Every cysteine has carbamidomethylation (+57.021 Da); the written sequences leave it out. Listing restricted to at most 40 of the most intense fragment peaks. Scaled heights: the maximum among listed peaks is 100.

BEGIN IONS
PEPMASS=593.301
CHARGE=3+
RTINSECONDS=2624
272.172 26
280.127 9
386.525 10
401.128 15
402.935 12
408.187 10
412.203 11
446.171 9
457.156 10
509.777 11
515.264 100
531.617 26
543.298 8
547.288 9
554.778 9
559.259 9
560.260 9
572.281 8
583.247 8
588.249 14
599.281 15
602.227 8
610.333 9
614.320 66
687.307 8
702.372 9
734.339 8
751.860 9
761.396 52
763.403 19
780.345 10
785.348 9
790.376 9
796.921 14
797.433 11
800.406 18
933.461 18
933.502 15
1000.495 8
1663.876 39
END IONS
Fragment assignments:
  515.264 y4
  614.320 y5
  761.396 y6
  272.172 y2
  933.461 y8
Call: GAIDFNNLTAFVNEPR - 90%
Modifications: none; Calculated monoisotopic mass: 1776.8795 Da; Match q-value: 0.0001; Protein's organism: Caulobacter vibrioides; Measured neutral mass: 1776.881 Da; Stretches of unproven order: G1-L8, T9-A10, N13-E14, P15-R16

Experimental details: Organism: Caulobacter vibrioides NA1000. The sample: strain: NA1000; material: whole cells. Proteins were cut into peptides with trypsin. Data acquired on timsTOF Pro.